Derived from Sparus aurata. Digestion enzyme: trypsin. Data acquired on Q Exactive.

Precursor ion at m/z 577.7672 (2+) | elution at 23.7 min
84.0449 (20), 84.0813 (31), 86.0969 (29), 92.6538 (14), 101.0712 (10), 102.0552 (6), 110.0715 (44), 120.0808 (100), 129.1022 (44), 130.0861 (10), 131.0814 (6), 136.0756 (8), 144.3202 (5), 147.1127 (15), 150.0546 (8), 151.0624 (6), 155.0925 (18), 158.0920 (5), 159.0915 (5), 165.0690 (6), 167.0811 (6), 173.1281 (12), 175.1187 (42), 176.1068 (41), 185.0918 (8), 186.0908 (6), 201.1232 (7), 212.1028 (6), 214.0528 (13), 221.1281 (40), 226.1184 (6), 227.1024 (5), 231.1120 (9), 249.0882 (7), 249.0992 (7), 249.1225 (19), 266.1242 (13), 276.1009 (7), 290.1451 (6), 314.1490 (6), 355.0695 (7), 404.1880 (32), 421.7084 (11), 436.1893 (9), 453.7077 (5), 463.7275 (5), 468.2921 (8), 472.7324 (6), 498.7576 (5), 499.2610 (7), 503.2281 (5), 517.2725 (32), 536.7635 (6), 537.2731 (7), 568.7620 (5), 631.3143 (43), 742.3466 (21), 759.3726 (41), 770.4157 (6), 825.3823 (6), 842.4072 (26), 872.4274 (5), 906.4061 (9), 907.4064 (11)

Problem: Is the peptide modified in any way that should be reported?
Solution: Yes. On the peptide: oxidation on M3.

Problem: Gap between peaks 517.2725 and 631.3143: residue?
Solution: Peak-to-peak difference 114.0418; matches asparagine (N), residue mass 114.0429.

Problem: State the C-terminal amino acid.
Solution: Arginine, R.

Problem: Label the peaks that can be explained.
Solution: y1 = 175.1187 | y2 = 290.1451 | y3 = 404.1880 | y4 = 517.2725 | y5 = 631.3143 | y6 = 759.3726 | y7 = 906.4061 | y7^2 = 453.7077 | b2 = 249.1225 | y1-17 = 158.0920 | y4-18 = 499.2610 | y6-17 = 742.3466 | y7-64 = 842.4072 | y7-64^2 = 421.7084 | b2-18 = 231.1120 | a2 = 221.1281 | parent-18^2 = 568.7620 | int(TM(+15.99)) = 249.0882 | int(M(+15.99)Q) = 276.1009 | int(M(+15.99)QNL) = 503.2281 | imm(Q-17) = 84.0449 | imm(L/I) = 86.0969 | imm(Q) = 101.0712 | imm(F) = 120.0808

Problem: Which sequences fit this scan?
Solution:
  FTM(+15.99)QNLNDR 99%

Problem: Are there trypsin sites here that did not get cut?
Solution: There are none.